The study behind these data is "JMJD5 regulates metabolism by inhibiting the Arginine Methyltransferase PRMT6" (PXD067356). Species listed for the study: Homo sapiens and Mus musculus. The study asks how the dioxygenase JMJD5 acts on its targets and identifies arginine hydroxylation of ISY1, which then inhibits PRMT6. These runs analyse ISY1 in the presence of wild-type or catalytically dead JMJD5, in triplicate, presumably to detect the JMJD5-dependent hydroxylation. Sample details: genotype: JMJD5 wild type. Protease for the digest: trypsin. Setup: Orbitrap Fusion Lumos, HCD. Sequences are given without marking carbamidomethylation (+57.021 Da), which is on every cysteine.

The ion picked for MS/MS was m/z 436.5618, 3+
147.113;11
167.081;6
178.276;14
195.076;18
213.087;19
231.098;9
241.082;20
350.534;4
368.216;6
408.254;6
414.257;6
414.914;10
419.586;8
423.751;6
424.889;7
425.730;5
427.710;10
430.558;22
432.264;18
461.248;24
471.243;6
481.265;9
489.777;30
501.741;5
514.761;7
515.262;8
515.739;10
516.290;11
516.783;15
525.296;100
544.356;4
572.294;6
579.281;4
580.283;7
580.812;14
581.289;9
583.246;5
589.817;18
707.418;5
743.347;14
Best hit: EEADRYQRLK, probability 0.99
PTMs: none
Monoisotopic mass: 1306.6630 Da
Precursor error: +0.5 ppm
Explained intensity: 62%
Bond coverage: 7 of 9
Observed mass: 1306.664 Da
Labelled peaks:
147.113 y1
231.098 a2
241.082 b2-H2O
350.534 y8³⁺
423.751 y6-NH3²⁺
430.558 precursor-H2O³⁺
432.264 y6²⁺
481.265 y7-NH3²⁺
489.777 y7²⁺
515.739 b8-H2O²⁺
516.290 y8-H2O²⁺
516.783 y8-NH3²⁺
525.296 y8²⁺
544.356 y4
580.812 y9-H2O²⁺
581.289 b9²⁺
583.246 b5-H2O
589.817 y9²⁺
707.418 y5